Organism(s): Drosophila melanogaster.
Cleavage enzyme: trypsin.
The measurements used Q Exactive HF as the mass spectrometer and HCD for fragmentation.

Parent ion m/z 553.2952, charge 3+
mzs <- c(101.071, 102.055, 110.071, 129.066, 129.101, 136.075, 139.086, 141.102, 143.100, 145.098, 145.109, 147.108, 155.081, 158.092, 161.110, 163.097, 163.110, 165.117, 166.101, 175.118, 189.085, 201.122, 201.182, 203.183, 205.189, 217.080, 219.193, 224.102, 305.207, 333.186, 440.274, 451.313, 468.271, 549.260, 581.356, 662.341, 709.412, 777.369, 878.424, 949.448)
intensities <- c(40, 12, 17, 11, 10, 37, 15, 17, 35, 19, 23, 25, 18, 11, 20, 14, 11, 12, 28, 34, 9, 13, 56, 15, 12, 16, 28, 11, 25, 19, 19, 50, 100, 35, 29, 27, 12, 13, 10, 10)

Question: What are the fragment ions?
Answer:
101.071 imm Q
102.055 imm E
136.075 imm Y
158.092 y1-NH3+
175.118 y1+
333.186 y3+
440.274 a1+
468.271 b1+
549.260 y5+
581.356 b2+
662.341 y6+
709.412 b3+
777.369 y7+
878.424 y8+
949.448 y9+

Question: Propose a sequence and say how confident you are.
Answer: {"[iTRAQ8plex]-YIQATDLSEASR": "99%"}